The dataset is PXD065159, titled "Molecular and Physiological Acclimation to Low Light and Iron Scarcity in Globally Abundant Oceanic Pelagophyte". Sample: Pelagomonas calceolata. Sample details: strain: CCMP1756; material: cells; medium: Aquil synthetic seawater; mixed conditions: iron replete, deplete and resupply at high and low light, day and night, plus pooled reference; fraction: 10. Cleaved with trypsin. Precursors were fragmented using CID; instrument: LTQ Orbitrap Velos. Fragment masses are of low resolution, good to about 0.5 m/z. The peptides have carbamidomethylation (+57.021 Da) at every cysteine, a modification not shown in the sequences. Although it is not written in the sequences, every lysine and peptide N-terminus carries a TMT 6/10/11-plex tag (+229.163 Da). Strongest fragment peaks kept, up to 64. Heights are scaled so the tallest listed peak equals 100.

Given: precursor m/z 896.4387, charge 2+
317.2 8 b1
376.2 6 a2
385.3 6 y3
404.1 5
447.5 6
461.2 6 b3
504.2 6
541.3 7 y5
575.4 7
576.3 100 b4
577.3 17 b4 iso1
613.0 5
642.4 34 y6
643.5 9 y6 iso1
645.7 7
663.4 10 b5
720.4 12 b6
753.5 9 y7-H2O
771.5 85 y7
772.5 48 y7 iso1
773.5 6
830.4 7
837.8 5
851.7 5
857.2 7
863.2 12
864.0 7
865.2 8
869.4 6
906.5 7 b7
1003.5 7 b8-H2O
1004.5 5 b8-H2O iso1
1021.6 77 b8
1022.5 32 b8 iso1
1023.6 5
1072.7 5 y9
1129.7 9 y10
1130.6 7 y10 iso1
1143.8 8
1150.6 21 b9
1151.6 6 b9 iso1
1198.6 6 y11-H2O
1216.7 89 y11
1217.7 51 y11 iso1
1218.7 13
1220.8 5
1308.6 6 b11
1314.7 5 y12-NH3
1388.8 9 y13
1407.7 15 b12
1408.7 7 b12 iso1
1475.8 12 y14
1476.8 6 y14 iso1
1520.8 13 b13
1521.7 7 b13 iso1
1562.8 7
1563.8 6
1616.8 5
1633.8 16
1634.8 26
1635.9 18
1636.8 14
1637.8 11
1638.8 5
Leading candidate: SSGDSGWDETGVLPR
Conf.: 0.99
Calculated monoisotopic mass: 1790.8638 Da; Precursor mass error: -0.5 ppm; Intensity explained: 76%